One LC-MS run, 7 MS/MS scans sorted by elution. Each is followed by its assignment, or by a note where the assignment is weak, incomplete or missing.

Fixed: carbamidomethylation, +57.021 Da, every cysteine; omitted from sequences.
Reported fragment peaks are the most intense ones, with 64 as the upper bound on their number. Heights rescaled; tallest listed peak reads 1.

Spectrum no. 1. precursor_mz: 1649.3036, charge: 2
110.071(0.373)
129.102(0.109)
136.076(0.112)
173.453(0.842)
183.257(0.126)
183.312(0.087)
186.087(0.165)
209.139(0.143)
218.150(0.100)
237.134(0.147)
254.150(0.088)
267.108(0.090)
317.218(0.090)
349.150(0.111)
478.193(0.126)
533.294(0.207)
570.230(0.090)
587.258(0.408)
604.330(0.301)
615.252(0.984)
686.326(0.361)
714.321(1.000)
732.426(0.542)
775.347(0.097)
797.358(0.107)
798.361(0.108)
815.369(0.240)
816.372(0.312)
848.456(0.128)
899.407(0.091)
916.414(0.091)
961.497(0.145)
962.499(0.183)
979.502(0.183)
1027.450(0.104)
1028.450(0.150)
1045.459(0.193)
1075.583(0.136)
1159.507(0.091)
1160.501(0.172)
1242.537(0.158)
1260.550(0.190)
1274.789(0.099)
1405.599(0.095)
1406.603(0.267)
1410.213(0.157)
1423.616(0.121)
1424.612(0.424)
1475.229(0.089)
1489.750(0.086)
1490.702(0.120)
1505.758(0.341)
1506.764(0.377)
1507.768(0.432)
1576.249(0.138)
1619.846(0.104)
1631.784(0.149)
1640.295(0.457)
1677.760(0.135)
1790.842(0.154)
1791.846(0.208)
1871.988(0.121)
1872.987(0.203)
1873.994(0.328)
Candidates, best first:
#1 ANYEHVTTENTYPGVLPNGYLNDKATDVAK via the M+3 peak	leaning, 80%
#2 ANYEHVTTENTYPGVLPN(deam)GYLNDKATDVAK via the M+2 peak	doubtful, 15%
The extra dalton could be deamidation or an isotope peak.
Precursor neutral mass: 3296.593 Da (M+3 peak)
Labelled peaks (top candidate):
110.071(0.373) (immonium H)
129.102(0.109) (y1-H2O)
136.076(0.112) (immonium Y)
173.453(0.842) (unassigned)
183.257(0.126) (unassigned)
183.312(0.087) (unassigned)
186.087(0.165) (b2)
209.139(0.143) (int. HV-CO)
218.150(0.100) (y2)
237.134(0.147) (int. HV)
254.150(0.088) (int. PGV)
267.108(0.090) (int. EH)
317.218(0.090) (y3)
349.150(0.111) (b3)
478.193(0.126) (b4)
533.294(0.207) (y5)
570.230(0.090) (unassigned)
587.258(0.408) (a5)
604.330(0.301) (y6)
615.252(0.984) (b5)
686.326(0.361) (a6)
714.321(1.000) (b6)
732.426(0.542) (y7)
775.347(0.097) (unassigned)
797.358(0.107) (b7-H2O)
798.361(0.108) (b7-H2O isotope)
815.369(0.240) (b7)
816.372(0.312) (b7 isotope)
848.456(0.128) (unassigned)
899.407(0.091) (unassigned)
916.414(0.091) (b8)
961.497(0.145) (y9)
962.499(0.183) (y9 isotope)
979.502(0.183) (unassigned)
1027.450(0.104) (b9-H2O)
1028.450(0.150) (b9-H2O isotope)
1045.459(0.193) (b9)
1075.583(0.136) (unassigned)
1159.507(0.091) (b10)
1160.501(0.172) (b10 isotope)
1242.537(0.158) (b11-H2O)
1260.550(0.190) (b11)
1274.789(0.099) (unassigned)
1405.599(0.095) (b12-H2O)
1406.603(0.267) (b12-H2O isotope)
1410.213(0.157) (unassigned)
1423.616(0.121) (b12)
1424.612(0.424) (b12 isotope)
1475.229(0.089) (unassigned)
1489.750(0.086) (unassigned)
1490.702(0.120) (unassigned)
1505.758(0.341) (y14)
1506.764(0.377) (y14 isotope)
1507.768(0.432) (y14 2nd isotope)
1576.249(0.138) (unassigned)
1619.846(0.104) (unassigned)
1631.784(0.149) (unassigned)
1640.295(0.457) (unassigned)
1677.760(0.135) (unassigned)
1790.842(0.154) (unassigned)
1791.846(0.208) (unassigned)
1871.988(0.121) (y18)
1872.987(0.203) (y18 isotope)
1873.994(0.328) (y18 2nd isotope)

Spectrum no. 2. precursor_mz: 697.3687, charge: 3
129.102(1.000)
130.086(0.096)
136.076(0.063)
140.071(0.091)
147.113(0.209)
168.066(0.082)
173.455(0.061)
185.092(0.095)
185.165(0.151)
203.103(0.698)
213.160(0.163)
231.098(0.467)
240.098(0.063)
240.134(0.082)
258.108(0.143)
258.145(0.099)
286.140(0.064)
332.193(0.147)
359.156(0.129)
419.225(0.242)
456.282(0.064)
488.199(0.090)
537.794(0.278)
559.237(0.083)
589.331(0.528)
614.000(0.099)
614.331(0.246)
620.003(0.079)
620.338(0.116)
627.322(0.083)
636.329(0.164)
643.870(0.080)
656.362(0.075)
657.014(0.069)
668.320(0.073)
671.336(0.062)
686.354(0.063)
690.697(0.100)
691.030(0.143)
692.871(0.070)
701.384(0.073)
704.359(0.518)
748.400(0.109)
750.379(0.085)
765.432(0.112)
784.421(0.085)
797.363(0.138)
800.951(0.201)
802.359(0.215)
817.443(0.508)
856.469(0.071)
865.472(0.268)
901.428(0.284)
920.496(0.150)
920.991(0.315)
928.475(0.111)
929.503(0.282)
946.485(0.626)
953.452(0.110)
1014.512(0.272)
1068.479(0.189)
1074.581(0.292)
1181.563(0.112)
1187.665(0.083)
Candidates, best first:
#1 TEQEAKDVIKELDGLSGQK via the M+2 peak	confident, 99%
Monoisotopic mass: 2087.0746 Da | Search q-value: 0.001 | Precursor neutral mass: 2089.084 Da (M+2 peak)
Labelled peaks:
129.102(1.000) (y1-H2O)
130.086(0.096) (y1-NH3)
136.076(0.063) (unassigned)
140.071(0.091) (unassigned)
147.113(0.209) (y1)
168.066(0.082) (unassigned)
173.455(0.061) (unassigned)
185.092(0.095) (unassigned)
185.165(0.151) (int. VI-CO)
203.103(0.698) (a2)
213.160(0.163) (int. VI)
231.098(0.467) (b2)
240.098(0.063) (int. EQ-H2O)
240.134(0.082) (unassigned)
258.108(0.143) (int. EQ)
258.145(0.099) (y2-NH3)
286.140(0.064) (int. LDG)
332.193(0.147) (y3)
359.156(0.129) (b3)
419.225(0.242) (y4)
456.282(0.064) (int. KDVI)
488.199(0.090) (b4)
537.794(0.278) (y10++)
559.237(0.083) (b5)
589.331(0.528) (y6)
614.000(0.099) (unassigned)
614.331(0.246) (unassigned)
620.003(0.079) (y17+++)
620.338(0.116) (y17+++ isotope)
627.322(0.083) (b11-H2O++)
636.329(0.164) (b11++)
643.870(0.080) (y12++)
656.362(0.075) (unassigned)
657.014(0.069) (unassigned)
668.320(0.073) (unassigned)
671.336(0.062) (unassigned)
686.354(0.063) (y7-H2O)
690.697(0.100) (precursor-H2O+++)
691.030(0.143) (precursor-NH3+++)
692.871(0.070) (b12++)
701.384(0.073) (y13++)
704.359(0.518) (y7)
748.400(0.109) (unassigned)
750.379(0.085) (b13++)
765.432(0.112) (y14++)
784.421(0.085) (unassigned)
797.363(0.138) (unassigned)
800.951(0.201) (y15++)
802.359(0.215) (b7)
817.443(0.508) (y8)
856.469(0.071) (y16-H2O++)
865.472(0.268) (y16++)
901.428(0.284) (b8)
920.496(0.150) (y17-H2O++)
920.991(0.315) (y17-NH3++)
928.475(0.111) (y9-H2O)
929.503(0.282) (y17++)
946.485(0.626) (y9)
953.452(0.110) (unassigned)
1014.512(0.272) (b9)
1068.479(0.189) (unassigned)
1074.581(0.292) (y10)
1181.563(0.112) (unassigned)
1187.665(0.083) (y11)

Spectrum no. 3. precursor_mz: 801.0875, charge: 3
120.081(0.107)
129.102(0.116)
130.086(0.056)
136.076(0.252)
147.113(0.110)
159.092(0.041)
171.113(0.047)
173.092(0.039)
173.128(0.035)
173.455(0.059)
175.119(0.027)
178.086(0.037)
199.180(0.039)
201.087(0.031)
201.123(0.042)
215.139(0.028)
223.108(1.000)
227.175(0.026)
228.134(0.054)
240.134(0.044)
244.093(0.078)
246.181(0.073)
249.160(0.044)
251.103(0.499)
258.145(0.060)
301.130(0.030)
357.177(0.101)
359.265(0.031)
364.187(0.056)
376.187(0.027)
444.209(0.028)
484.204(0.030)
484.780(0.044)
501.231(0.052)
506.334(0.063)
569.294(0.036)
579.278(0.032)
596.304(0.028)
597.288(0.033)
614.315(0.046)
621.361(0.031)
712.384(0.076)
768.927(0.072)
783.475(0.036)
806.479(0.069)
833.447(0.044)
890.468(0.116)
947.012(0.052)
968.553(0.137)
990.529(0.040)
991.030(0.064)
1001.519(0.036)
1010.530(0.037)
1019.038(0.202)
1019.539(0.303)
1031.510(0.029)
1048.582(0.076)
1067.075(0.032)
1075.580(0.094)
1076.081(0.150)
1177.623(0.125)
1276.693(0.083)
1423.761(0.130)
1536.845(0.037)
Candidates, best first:
#1 SYLGSLNEIFVENQGKDFLVK via the M+1 peak	confident, 99%
Monoisotopic mass: 2399.2373 Da | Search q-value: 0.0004 | Precursor neutral mass: 2400.241 Da (M+1 peak)
Labelled peaks:
120.081(0.107) (immonium F)
129.102(0.116) (y1-H2O)
130.086(0.056) (y1-NH3)
136.076(0.252) (immonium Y)
147.113(0.110) (y1)
159.092(0.041) (unassigned)
171.113(0.047) (int. LG)
173.092(0.039) (unassigned)
173.128(0.035) (int. SL-CO)
173.455(0.059) (unassigned)
175.119(0.027) (unassigned)
178.086(0.037) (unassigned)
199.180(0.039) (unassigned)
201.087(0.031) (unassigned)
201.123(0.042) (int. SL)
215.139(0.028) (unassigned)
223.108(1.000) (a2)
227.175(0.026) (unassigned)
228.134(0.054) (int. LN)
240.134(0.044) (int. LGS-H2O)
244.093(0.078) (int. NE)
246.181(0.073) (y2)
249.160(0.044) (unassigned)
251.103(0.499) (b2)
258.145(0.060) (int. LGS)
301.130(0.030) (unassigned)
357.177(0.101) (int. LNE)
359.265(0.031) (y3)
364.187(0.056) (b3)
376.187(0.027) (int. FVE)
444.209(0.028) (int. SLNE)
484.204(0.030) (unassigned)
484.780(0.044) (unassigned)
501.231(0.052) (unassigned)
506.334(0.063) (y4)
569.294(0.036) (unassigned)
579.278(0.032) (unassigned)
596.304(0.028) (unassigned)
597.288(0.033) (unassigned)
614.315(0.046) (unassigned)
621.361(0.031) (y5)
712.384(0.076) (y12++)
768.927(0.072) (y13++)
783.475(0.036) (unassigned)
806.479(0.069) (y7)
833.447(0.044) (y14++)
890.468(0.116) (y15++)
947.012(0.052) (y16++)
968.553(0.137) (unassigned)
990.529(0.040) (y17++)
991.030(0.064) (y17++ isotope)
1001.519(0.036) (unassigned)
1010.530(0.037) (y18-NH3++)
1019.038(0.202) (y18++)
1019.539(0.303) (y18++ isotope)
1031.510(0.029) (unassigned)
1048.582(0.076) (y9)
1067.075(0.032) (y19-NH3++)
1075.580(0.094) (y19++)
1076.081(0.150) (y19++ isotope)
1177.623(0.125) (y10)
1276.693(0.083) (y11)
1423.761(0.130) (y12)
1536.845(0.037) (y13)

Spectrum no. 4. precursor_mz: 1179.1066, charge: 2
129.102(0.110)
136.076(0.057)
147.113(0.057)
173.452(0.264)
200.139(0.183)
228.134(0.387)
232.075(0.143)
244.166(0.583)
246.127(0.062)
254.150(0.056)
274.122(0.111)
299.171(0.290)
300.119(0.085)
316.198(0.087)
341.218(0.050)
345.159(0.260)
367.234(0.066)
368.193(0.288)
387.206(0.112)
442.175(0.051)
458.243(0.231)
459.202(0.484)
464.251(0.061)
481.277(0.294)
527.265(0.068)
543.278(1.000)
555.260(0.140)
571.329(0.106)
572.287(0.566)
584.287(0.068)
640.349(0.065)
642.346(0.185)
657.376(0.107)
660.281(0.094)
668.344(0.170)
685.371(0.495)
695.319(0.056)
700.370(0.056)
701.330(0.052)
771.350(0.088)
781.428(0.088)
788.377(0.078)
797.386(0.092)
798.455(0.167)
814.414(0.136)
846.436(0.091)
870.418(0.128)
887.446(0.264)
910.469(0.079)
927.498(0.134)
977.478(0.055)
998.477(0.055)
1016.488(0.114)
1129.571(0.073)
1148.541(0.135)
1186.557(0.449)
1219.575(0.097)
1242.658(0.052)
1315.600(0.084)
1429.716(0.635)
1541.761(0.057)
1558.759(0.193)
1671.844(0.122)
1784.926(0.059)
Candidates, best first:
#1 NIACIIIEPIAGNMGFVPSDPK via the M+1 peak	confident, 99%
Monoisotopic mass: 2355.1967 Da | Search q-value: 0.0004 | Precursor neutral mass: 2356.199 Da (M+1 peak)
Labelled peaks:
129.102(0.110) (y1-H2O)
136.076(0.057) (unassigned)
147.113(0.057) (y1)
173.452(0.264) (unassigned)
200.139(0.183) (a2)
228.134(0.387) (b2)
232.075(0.143) (int. AC)
244.166(0.583) (y2)
246.127(0.062) (int. CI-CO)
254.150(0.056) (unassigned)
274.122(0.111) (int. CI)
299.171(0.290) (b3)
300.119(0.085) (int. PSD)
316.198(0.087) (unassigned)
341.218(0.050) (unassigned)
345.159(0.260) (int. IAC)
367.234(0.066) (unassigned)
368.193(0.288) (unassigned)
387.206(0.112) (int. CII)
442.175(0.051) (b4-NH3)
458.243(0.231) (int. IACI)
459.202(0.484) (b4)
464.251(0.061) (unassigned)
481.277(0.294) (unassigned)
527.265(0.068) (unassigned)
543.278(1.000) (y5)
555.260(0.140) (b5-NH3)
571.329(0.106) (unassigned)
572.287(0.566) (b5)
584.287(0.068) (int. PIAGNM)
640.349(0.065) (unassigned)
642.346(0.185) (y6)
657.376(0.107) (a6)
660.281(0.094) (unassigned)
668.344(0.170) (b6-NH3)
685.371(0.495) (b6)
695.319(0.056) (unassigned)
700.370(0.056) (unassigned)
701.330(0.052) (unassigned)
771.350(0.088) (unassigned)
781.428(0.088) (b7-NH3)
788.377(0.078) (unassigned)
797.386(0.092) (unassigned)
798.455(0.167) (b7)
814.414(0.136) (unassigned)
846.436(0.091) (y8)
870.418(0.128) (unassigned)
887.446(0.264) (unassigned)
910.469(0.079) (b8-NH3)
927.498(0.134) (b8)
977.478(0.055) (y9)
998.477(0.055) (unassigned)
1016.488(0.114) (unassigned)
1129.571(0.073) (unassigned)
1148.541(0.135) (y11)
1186.557(0.449) (unassigned)
1219.575(0.097) (y12)
1242.658(0.052) (unassigned)
1315.600(0.084) (unassigned)
1429.716(0.635) (y14)
1541.761(0.057) (unassigned)
1558.759(0.193) (y15)
1671.844(0.122) (y16)
1784.926(0.059) (y17)

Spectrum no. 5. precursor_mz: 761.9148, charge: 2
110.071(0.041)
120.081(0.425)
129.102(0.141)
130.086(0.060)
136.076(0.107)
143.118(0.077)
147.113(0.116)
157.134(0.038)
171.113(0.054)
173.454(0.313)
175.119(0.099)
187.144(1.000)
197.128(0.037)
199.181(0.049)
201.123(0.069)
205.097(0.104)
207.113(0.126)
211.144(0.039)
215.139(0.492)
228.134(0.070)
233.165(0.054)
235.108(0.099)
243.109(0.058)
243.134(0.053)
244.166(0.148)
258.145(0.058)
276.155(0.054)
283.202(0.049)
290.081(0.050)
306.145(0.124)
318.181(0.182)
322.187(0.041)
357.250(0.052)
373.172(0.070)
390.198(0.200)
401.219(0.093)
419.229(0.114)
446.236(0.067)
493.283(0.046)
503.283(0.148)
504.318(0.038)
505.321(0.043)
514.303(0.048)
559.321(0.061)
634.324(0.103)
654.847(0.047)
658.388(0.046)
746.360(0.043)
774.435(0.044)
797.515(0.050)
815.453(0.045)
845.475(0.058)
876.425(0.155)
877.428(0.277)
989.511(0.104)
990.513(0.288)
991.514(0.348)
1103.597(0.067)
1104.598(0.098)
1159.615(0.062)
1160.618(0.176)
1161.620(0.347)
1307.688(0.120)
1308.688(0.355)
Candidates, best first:
#1 TLFGLLNQMLNEK via the M+2 peak	confident, 99%
Monoisotopic mass: 1519.8069 Da | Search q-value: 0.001 | Precursor neutral mass: 1521.815 Da (M+2 peak)
Labelled peaks:
110.071(0.041) (unassigned)
120.081(0.425) (immonium F)
129.102(0.141) (y1-H2O)
130.086(0.060) (y1-NH3)
136.076(0.107) (unassigned)
143.118(0.077) (int. GL-CO)
147.113(0.116) (y1)
157.134(0.038) (unassigned)
171.113(0.054) (int. GL)
173.454(0.313) (unassigned)
175.119(0.099) (unassigned)
187.144(1.000) (a2)
197.128(0.037) (b2-H2O)
199.181(0.049) (unassigned)
201.123(0.069) (unassigned)
205.097(0.104) (int. FG)
207.113(0.126) (unassigned)
211.144(0.039) (unassigned)
215.139(0.492) (b2)
228.134(0.070) (int. LN)
233.165(0.054) (unassigned)
235.108(0.099) (unassigned)
243.109(0.058) (int. NQ)
243.134(0.053) (unassigned)
244.166(0.148) (unassigned)
258.145(0.058) (y2-H2O)
276.155(0.054) (y2)
283.202(0.049) (unassigned)
290.081(0.050) (unassigned)
306.145(0.124) (unassigned)
318.181(0.182) (int. LFG)
322.187(0.041) (unassigned)
357.250(0.052) (unassigned)
373.172(0.070) (y3-NH3)
390.198(0.200) (y3)
401.219(0.093) (b4-H2O)
419.229(0.114) (b4)
446.236(0.067) (unassigned)
493.283(0.046) (unassigned)
503.283(0.148) (y4)
504.318(0.038) (unassigned)
505.321(0.043) (unassigned)
514.303(0.048) (b5-H2O)
559.321(0.061) (unassigned)
634.324(0.103) (y5)
654.847(0.047) (unassigned)
658.388(0.046) (unassigned)
746.360(0.043) (unassigned)
774.435(0.044) (unassigned)
797.515(0.050) (unassigned)
815.453(0.045) (unassigned)
845.475(0.058) (unassigned)
876.425(0.155) (y7)
877.428(0.277) (y7 isotope)
989.511(0.104) (y8)
990.513(0.288) (y8 isotope)
991.514(0.348) (y8 2nd isotope)
1103.597(0.067) (unassigned)
1104.598(0.098) (unassigned)
1159.615(0.062) (y10)
1160.618(0.176) (y10 isotope)
1161.620(0.347) (y10 2nd isotope)
1307.688(0.120) (unassigned)
1308.688(0.355) (unassigned)

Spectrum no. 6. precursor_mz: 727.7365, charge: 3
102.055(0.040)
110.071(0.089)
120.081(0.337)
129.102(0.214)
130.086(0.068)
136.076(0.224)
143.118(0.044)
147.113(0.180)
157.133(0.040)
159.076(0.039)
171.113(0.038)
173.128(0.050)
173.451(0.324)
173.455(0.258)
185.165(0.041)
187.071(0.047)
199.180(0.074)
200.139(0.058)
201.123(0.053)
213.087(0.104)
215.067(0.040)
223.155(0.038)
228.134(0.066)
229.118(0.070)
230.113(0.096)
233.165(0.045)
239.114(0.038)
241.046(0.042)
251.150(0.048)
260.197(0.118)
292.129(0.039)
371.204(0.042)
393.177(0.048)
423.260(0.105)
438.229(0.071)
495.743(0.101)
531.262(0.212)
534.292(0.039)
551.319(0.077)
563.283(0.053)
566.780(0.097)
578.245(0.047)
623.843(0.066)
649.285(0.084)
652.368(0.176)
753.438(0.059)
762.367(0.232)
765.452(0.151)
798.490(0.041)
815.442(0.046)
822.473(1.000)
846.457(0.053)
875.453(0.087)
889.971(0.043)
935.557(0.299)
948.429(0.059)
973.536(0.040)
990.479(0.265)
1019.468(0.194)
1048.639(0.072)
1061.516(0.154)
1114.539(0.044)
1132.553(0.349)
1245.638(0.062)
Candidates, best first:
#1 IPSTYEAIDAALLGITQYLK via the M+1 peak	confident, 98%
Monoisotopic mass: 2179.1776 Da | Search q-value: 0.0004 | Precursor neutral mass: 2180.188 Da (M+1 peak)
Labelled peaks:
102.055(0.040) (immonium E)
110.071(0.089) (unassigned)
120.081(0.337) (unassigned)
129.102(0.214) (y1-H2O)
130.086(0.068) (y1-NH3)
136.076(0.224) (immonium Y)
143.118(0.044) (int. LG-CO)
147.113(0.180) (y1)
157.133(0.040) (unassigned)
159.076(0.039) (int. DA-CO)
171.113(0.038) (int. LG)
173.128(0.050) (unassigned)
173.451(0.324) (unassigned)
173.455(0.258) (unassigned)
185.165(0.041) (unassigned)
187.071(0.047) (int. DA)
199.180(0.074) (unassigned)
200.139(0.058) (unassigned)
201.123(0.053) (int. ID-CO)
213.087(0.104) (unassigned)
215.067(0.040) (unassigned)
223.155(0.038) (unassigned)
228.134(0.066) (unassigned)
229.118(0.070) (int. ID)
230.113(0.096) (int. TQ)
233.165(0.045) (unassigned)
239.114(0.038) (unassigned)
241.046(0.042) (unassigned)
251.150(0.048) (unassigned)
260.197(0.118) (y2)
292.129(0.039) (int. QY)
371.204(0.042) (unassigned)
393.177(0.048) (int. TQY)
423.260(0.105) (y3)
438.229(0.071) (unassigned)
495.743(0.101) (unassigned)
531.262(0.212) (unassigned)
534.292(0.039) (y4-NH3)
551.319(0.077) (y4)
563.283(0.053) (unassigned)
566.780(0.097) (unassigned)
578.245(0.047) (int. PSTYE)
623.843(0.066) (unassigned)
649.285(0.084) (int. PSTYEA)
652.368(0.176) (y5)
753.438(0.059) (unassigned)
762.367(0.232) (b7)
765.452(0.151) (y6)
798.490(0.041) (unassigned)
815.442(0.046) (unassigned)
822.473(1.000) (y7)
846.457(0.053) (unassigned)
875.453(0.087) (b8)
889.971(0.043) (unassigned)
935.557(0.299) (y8)
948.429(0.059) (unassigned)
973.536(0.040) (unassigned)
990.479(0.265) (b9)
1019.468(0.194) (unassigned)
1048.639(0.072) (y9)
1061.516(0.154) (b10)
1114.539(0.044) (b11-H2O)
1132.553(0.349) (b11)
1245.638(0.062) (b12)

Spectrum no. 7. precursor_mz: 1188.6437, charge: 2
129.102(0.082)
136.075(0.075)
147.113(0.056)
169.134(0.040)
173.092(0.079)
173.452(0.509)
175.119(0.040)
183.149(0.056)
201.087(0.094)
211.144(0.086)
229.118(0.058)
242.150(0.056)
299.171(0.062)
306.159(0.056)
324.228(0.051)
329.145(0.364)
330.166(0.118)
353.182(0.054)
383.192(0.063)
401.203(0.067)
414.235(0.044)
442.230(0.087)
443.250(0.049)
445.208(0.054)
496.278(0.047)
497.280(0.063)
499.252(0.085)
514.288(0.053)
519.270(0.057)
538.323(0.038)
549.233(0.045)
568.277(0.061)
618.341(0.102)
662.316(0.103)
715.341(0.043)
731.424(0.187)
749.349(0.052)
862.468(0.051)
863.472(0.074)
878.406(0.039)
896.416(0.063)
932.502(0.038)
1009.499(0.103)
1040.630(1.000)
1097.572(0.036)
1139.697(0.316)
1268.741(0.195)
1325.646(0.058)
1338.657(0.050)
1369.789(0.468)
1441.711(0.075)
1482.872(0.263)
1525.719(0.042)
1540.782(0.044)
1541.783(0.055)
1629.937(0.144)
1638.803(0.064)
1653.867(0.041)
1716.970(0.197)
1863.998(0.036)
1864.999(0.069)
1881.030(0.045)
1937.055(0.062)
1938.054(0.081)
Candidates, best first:
#1 TLDLAPIIVDIDFSPAFDALTK via the M+1 peak	tentative, 45%
Precursor neutral mass: 2375.273 Da (M+1 peak)
Labelled peaks:
129.102(0.082) (y1-H2O)
136.075(0.075) (unassigned)
147.113(0.056) (y1)
169.134(0.040) (unassigned)
173.092(0.079) (unassigned)
173.452(0.509) (unassigned)
175.119(0.040) (unassigned)
183.149(0.056) (unassigned)
201.087(0.094) (unassigned)
211.144(0.086) (unassigned)
229.118(0.058) (unassigned)
242.150(0.056) (unassigned)
299.171(0.062) (unassigned)
306.159(0.056) (unassigned)
324.228(0.051) (unassigned)
329.145(0.364) (unassigned)
330.166(0.118) (b3)
353.182(0.054) (unassigned)
383.192(0.063) (unassigned)
401.203(0.067) (unassigned)
414.235(0.044) (unassigned)
442.230(0.087) (unassigned)
443.250(0.049) (b4)
445.208(0.054) (unassigned)
496.278(0.047) (b5-H2O)
497.280(0.063) (unassigned)
499.252(0.085) (unassigned)
514.288(0.053) (b5)
519.270(0.057) (unassigned)
538.323(0.038) (unassigned)
549.233(0.045) (unassigned)
568.277(0.061) (unassigned)
618.341(0.102) (unassigned)
662.316(0.103) (unassigned)
715.341(0.043) (unassigned)
731.424(0.187) (unassigned)
749.349(0.052) (unassigned)
862.468(0.051) (y8)
863.472(0.074) (y8 isotope)
878.406(0.039) (unassigned)
896.416(0.063) (unassigned)
932.502(0.038) (unassigned)
1009.499(0.103) (unassigned)
1040.630(1.000) (unassigned)
1097.572(0.036) (unassigned)
1139.697(0.316) (unassigned)
1268.741(0.195) (unassigned)
1325.646(0.058) (unassigned)
1338.657(0.050) (unassigned)
1369.789(0.468) (unassigned)
1441.711(0.075) (unassigned)
1482.872(0.263) (unassigned)
1525.719(0.042) (unassigned)
1540.782(0.044) (unassigned)
1541.783(0.055) (unassigned)
1629.937(0.144) (unassigned)
1638.803(0.064) (unassigned)
1653.867(0.041) (unassigned)
1716.970(0.197) (unassigned)
1863.998(0.036) (unassigned)
1864.999(0.069) (unassigned)
1881.030(0.045) (unassigned)
1937.055(0.062) (unassigned)
1938.054(0.081) (unassigned)

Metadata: Species in the dataset: Sulfurospirillum multivorans and Sulfurospirillum cavolei NBRC 109482. Cells lysed by bead mill; crude extract run briefly into SDS gel, band excised, reduced, alkylated, trypsin digested, ZipTip desalted; nano-LC C18 90 min gradient, Orbitrap Fusion DDA with HCD. Conditions of this sample: material: cells; extract: crude extract, short SDS gel cleanup. Digestion enzyme: trypsin. Run on Orbitrap Fusion, fragmented with HCD.